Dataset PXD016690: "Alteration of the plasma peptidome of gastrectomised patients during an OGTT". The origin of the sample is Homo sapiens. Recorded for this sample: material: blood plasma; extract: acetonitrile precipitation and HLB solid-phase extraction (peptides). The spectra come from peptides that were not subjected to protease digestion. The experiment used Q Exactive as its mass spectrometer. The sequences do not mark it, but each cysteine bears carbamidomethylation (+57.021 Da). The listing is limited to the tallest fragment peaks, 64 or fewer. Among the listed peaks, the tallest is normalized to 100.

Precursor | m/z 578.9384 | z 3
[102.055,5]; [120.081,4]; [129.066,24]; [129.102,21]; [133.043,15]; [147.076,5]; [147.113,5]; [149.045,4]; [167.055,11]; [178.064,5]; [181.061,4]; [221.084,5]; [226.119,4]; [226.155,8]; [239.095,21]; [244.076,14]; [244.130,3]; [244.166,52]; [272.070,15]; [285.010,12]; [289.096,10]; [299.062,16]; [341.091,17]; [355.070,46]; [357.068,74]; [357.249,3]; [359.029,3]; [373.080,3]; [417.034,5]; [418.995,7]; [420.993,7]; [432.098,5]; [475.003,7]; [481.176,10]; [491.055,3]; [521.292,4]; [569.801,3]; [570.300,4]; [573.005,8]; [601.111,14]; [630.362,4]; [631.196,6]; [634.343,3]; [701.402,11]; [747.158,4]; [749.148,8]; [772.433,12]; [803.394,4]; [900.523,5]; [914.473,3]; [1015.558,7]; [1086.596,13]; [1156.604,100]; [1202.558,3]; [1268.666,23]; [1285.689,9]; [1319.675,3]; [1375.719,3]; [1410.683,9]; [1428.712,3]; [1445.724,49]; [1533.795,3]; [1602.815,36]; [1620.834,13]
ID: ECCQAADKAACLLPK (99%)
Mods: only the fixed ones | Matched intensity: 33% | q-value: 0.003 | Species: Homo sapiens
Marked peaks: y2 (244.166) | y13 (1445.724) | y12-17 (1268.666) | y1-18 (129.102) | b2-18 (272.070) | imm(C(cam)) (133.043) | y10 (1086.596) | y7 (772.433) | y6 (701.402) | y12 (1285.689) | y2-18 (226.155) | y9 (1015.558) | b5-18 (631.196) | y1 (147.113) | b3-18 (432.098) | a1 (102.055) | y5 (630.362) | y3 (357.249) | y12-18^2+ (634.343)